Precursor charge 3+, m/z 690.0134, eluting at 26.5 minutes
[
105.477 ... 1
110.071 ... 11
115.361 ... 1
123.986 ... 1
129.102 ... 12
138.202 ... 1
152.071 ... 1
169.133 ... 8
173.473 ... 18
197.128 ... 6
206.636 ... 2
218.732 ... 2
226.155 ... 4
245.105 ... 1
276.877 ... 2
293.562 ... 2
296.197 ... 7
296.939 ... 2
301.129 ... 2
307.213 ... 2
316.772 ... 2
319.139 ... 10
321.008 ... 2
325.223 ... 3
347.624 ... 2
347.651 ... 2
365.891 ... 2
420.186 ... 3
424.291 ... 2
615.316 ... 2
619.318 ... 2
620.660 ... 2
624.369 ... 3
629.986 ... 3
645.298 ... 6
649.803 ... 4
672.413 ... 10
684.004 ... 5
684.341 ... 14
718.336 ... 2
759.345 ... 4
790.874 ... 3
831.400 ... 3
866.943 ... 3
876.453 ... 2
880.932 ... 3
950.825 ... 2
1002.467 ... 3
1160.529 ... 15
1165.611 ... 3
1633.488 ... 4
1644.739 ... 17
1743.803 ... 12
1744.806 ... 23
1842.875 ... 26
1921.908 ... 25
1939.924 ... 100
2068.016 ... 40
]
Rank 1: KPVVAEFHGTKDNPQTHY (99%)
PTMs: none
Precursor error: +0.5 ppm
Matched intensity: 78%
Backbone bonds with an ion: 11 of 17
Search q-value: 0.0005
Protein match: Serotransferrin (TF, Q29443)
Position in protein: 96-113
Organism: Bos taurus
Marked peaks:
imm(H): 110.07
internal PV-CO: 169.13
internal PV: 197.13
b2: 226.16
internal PVV: 296.20
y2-H2O: 301.13
b3-H2O: 307.21
y2: 319.14
b3: 325.22
y3: 420.19
b4: 424.29
b6: 624.37
y5: 645.30
precursor-H2O 3+: 684.00
precursor-NH3 3+: 684.34
y6: 759.35
b16-NH3 2+: 866.94
y8: 1002.47
y10: 1160.53
y14: 1644.74
y15: 1743.80
y15 iso1: 1744.81
y16: 1842.88
y17-H2O: 1921.91
y17: 1939.92
precursor: 2068.02

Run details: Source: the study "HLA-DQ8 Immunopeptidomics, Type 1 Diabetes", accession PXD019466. Biological source: Homo sapiens. Sample conditions: material: B lymphoblastoid cells (EBV-transformed), HLA-DQ8 immunopurified peptides; extract: anti-HLA-DQ immunoaffinity, acid elution. Protease treatment was omitted before the peptides were measured. The peptides were measured on Orbitrap Fusion.